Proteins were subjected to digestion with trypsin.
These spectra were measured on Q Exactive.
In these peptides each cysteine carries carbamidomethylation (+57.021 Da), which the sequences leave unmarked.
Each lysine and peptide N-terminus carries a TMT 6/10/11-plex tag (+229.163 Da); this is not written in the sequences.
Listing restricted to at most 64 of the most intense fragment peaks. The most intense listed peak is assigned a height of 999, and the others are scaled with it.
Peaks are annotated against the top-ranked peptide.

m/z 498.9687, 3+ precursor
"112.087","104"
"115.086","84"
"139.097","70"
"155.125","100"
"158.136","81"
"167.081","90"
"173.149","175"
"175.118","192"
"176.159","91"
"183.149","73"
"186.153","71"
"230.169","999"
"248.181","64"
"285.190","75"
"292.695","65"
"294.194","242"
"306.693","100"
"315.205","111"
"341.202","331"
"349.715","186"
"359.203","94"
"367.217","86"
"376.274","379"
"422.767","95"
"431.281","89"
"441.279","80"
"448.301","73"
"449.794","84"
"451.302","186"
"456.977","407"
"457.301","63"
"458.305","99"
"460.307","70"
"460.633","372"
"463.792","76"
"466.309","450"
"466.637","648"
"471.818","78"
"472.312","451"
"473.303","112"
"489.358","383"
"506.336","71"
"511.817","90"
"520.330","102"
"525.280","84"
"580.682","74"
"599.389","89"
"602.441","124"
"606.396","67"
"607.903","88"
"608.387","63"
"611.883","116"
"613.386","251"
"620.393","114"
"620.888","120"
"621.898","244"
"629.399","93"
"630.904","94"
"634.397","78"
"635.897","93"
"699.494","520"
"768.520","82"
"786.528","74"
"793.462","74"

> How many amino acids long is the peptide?
8 amino acid residues.

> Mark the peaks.
y1 376.274; y2 489.358; y3 602.441; y4 699.494; b2 473.303; b3 629.399; b3++ 315.205; y5-H3PO4 768.520; b3-NH3++ 306.693; b4-H3PO4++ 349.715; p-H3PO4+++ 466.309; R-NH3 immonium 112.087; cleaved tag 230.169

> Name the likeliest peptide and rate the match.
SRRS(ph)PLLK - confident

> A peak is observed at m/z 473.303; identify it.
What appears at m/z 473.303 is b2, namely the first 2 residues (SR), charge 1+.